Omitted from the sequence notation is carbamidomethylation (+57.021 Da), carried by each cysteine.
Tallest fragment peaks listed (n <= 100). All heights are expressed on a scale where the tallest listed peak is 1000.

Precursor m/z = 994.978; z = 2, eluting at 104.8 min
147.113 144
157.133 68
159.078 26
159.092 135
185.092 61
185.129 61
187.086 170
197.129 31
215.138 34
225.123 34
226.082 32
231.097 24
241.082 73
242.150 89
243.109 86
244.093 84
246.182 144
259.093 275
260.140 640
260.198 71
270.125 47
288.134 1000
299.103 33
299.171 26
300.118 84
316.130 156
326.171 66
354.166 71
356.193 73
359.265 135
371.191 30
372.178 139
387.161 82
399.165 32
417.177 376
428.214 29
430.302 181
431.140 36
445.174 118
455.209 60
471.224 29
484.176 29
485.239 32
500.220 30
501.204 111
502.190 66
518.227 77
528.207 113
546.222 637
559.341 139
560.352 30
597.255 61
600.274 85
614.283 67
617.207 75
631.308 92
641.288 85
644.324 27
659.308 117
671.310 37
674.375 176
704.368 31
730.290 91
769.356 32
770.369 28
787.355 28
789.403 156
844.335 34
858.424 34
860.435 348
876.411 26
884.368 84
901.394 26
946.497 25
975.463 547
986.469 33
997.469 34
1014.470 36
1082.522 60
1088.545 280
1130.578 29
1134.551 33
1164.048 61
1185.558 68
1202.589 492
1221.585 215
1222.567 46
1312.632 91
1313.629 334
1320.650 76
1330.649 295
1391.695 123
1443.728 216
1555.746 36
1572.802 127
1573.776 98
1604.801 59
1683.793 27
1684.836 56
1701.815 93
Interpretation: TWEEIQNLDADDEALVK
P(correct): 99%
Not ruled out: none
Mods: none; Elemental formula: C86H133N21O33; Intensity explained: 75%; Cleavages seen: 15 of 16; Protein: Rho GDP-dissociation inhibitor 3 (NEMVEDRAFT_v1g170702, A7SHH6); Organism: Nematostella vectensis
Annotated peaks: 147.11 y_1; 157.13 int(AL-CO); 159.09 immonium W; 185.13 int(AL); 231.10 int(EE-CO); 241.08 int(EE-H2O); 242.15 int(IQ); 243.11 int(QN); 246.18 y_2; 259.09 int(EE); 260.14 a_2; 270.13 b_2-H2O; 288.13 b_2; 316.13 int(WE); 354.17 int(EEI-H2O); 356.19 int(IQN); 359.27 y_3; 371.19 int(EIQ); 372.18 int(EEI); 399.17 b_3-H2O; 417.18 b_3; 430.30 y_4; 431.14 int(ADDE); 445.17 int(WEE); 518.23 a_4; 528.21 b_4-H2O; 546.22 b_4; 559.34 y_5; 631.31 a_5; 641.29 b_5-H2O; 659.31 b_5; 674.38 y_6; 769.36 b_6-H2O; 787.36 b_6; 789.40 y_7; 860.44 y_8; 884.37 b_7-NH3; 901.39 b_7; 975.46 y_9; 986.47 precursor-NH3(2+); 997.47 b_8-NH3; 1088.55 y_10; 1185.56 y_11-NH3; 1202.59 y_11; 1312.63 y_12-H2O; 1313.63 y_12-NH3; 1330.65 y_12; 1443.73 y_13; 1555.75 y_14-NH3; 1683.79 y_15-H2O; 1701.82 y_15

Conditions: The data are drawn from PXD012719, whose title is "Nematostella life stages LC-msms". Sample organism: Nematostella vectensis. The digesting enzyme was trypsin. The peptide ions were fragmented by HCD; the mass spectrometer was Q Exactive.